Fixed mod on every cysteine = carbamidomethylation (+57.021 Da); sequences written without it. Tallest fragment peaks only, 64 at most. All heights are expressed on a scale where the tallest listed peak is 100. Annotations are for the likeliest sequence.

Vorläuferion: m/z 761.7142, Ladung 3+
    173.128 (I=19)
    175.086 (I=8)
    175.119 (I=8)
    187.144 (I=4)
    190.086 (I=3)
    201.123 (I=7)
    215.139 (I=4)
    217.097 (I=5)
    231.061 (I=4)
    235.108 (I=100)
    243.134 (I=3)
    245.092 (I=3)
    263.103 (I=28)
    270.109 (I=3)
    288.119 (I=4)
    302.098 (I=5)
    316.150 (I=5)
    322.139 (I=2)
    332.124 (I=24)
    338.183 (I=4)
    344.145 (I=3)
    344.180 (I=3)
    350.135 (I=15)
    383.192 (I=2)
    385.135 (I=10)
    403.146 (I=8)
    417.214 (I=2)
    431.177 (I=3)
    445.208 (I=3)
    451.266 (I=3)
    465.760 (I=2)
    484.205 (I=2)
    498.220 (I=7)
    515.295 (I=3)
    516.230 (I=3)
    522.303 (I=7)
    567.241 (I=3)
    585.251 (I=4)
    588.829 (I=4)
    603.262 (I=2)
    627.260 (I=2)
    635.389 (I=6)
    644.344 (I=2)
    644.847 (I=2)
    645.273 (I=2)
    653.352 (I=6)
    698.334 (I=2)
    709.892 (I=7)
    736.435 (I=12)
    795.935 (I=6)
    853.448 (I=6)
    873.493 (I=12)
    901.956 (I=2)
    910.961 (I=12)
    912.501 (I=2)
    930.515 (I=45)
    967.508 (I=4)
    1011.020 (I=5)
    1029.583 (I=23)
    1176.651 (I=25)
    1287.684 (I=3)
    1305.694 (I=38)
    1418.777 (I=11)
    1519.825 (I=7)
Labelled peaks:
173.128	internal SL-CO
175.119	y1
187.144	internal TI-CO
201.123	internal SL
215.139	internal TI
231.061	internal DD
235.108	a2
243.134	internal IE
245.092	b2-H2O
263.103	b2
270.109	internal DAT-H2O
288.119	internal DAT
302.098	internal DDA
316.150	internal SLD
322.139	a3
332.124	b3-H2O
338.183	y2
344.145	internal LDD
344.180	internal TIE
350.135	b3
403.146	internal DDAT
431.177	internal SLDD
445.208	b4-H2O
451.266	y3
465.760	y8²⁺
515.295	y9²⁺
522.303	y4
588.829	y10²⁺
635.389	y5
644.344	y11-H2O²⁺
644.847	y11-H2O²⁺ 13C
653.352	y11²⁺
709.892	y12²⁺
736.435	y6
795.935	y14²⁺
853.448	y15²⁺
873.493	y7
901.956	y16-H2O²⁺
910.961	y16²⁺
912.501	y8-H2O
930.515	y8
967.508	y17²⁺
1011.020	y18²⁺
1029.583	y9
1176.651	y10
1287.684	y11-H2O
1305.694	y11
1418.777	y12
1519.825	y13
Best hit: DFSLDDATIEFVGHTIALYR
How sure: 99%
Mods: none
Calculated mass: 2282.1219 Da
Bond coverage: 18 of 19
Residues the ladder does not order: D1-F2

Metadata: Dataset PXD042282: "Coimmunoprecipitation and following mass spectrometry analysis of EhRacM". The sample was taken from Entamoeba histolytica HM-1:IMSS. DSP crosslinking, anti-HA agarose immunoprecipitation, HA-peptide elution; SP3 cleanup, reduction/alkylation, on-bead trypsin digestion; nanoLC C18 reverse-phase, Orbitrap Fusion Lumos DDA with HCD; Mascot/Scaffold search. Sample conditions: strain: HM-1:IMSS; material: trophozoites; genotype: empty vector (pEhEx-HA mock); treatment: DSP crosslinking; medium: BIS medium; extract: anti-HA co-immunoprecipitation eluate. For digestion, trypsin was used. Source instrument: Orbitrap Fusion Lumos.